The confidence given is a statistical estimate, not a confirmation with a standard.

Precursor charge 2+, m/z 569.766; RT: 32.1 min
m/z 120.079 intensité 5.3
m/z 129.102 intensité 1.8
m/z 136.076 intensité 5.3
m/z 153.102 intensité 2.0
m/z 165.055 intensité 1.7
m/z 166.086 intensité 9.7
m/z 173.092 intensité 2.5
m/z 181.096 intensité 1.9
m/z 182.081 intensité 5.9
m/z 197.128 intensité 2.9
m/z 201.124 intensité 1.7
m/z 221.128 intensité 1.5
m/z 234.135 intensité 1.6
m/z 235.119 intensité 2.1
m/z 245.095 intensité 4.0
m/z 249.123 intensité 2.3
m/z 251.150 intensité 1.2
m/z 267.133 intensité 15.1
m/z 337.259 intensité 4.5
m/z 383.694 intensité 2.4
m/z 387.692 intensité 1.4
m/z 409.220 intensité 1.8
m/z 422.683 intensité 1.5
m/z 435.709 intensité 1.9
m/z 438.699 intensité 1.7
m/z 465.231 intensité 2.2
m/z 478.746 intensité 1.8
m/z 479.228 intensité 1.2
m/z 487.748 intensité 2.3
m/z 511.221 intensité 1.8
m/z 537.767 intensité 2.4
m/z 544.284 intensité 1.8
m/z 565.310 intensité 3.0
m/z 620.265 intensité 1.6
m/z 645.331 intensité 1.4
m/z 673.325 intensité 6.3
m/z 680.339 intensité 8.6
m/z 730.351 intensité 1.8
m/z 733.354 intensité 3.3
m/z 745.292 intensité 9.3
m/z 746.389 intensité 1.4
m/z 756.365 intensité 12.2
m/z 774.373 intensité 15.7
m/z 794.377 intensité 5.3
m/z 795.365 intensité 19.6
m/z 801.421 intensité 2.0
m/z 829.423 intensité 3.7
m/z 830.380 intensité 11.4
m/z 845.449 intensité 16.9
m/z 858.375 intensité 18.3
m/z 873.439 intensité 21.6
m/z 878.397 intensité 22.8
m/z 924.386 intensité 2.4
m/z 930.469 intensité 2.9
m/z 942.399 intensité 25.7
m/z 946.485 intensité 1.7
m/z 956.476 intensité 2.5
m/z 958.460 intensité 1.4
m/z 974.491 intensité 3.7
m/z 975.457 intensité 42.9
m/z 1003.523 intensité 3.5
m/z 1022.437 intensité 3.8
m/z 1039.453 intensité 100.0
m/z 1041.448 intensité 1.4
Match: VPM[Oxidation]DDRNLY
Estimated confidence: confident, 99%
Modifications: oxidation on M3
Formula: C48H75N13O17S
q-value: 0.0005
From protein: Beta-1,4-galactosyltransferase 2 (B4GALT2, O60909)
Location: 220-228
Protein's organism: Homo sapiens
Stretches of unproven order: R6-N7
Fragment matches: y1 (182.08), y4 (565.31), y5 (680.34), y6 (795.37), y7 (942.40), y8 (1039.45), b2 (197.13), b7(2+) (422.68), b8(2+) (479.23), y7-CH4SO (878.40), y7-H2O (924.39), y8-CH4SO (975.46), y8-NH3 (1022.44), y8-H2O(2+) (511.22), precursor-CH4SO(2+) (537.77), PM[Oxidation]DDRN internal (745.29), immonium Y (136.08)

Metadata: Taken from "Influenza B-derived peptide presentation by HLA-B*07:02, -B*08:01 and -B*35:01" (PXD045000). The origin of the sample is Homo sapiens. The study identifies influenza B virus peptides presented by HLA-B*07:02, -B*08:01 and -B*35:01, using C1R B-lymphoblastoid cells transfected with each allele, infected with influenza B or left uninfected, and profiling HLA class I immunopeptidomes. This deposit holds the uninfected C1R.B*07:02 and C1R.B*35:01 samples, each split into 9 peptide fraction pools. Experimental condition: strain: C1R.B*35:01; material: B-lymphoblastoid cells; genotype: transfected with HLA-B*35:01; treatment: uninfected; extract: HLA class I peptides immunopurified with W6/32 antibody; fraction: pool 4. Protease digestion: not performed. The mass spectrometer was Q Exactive.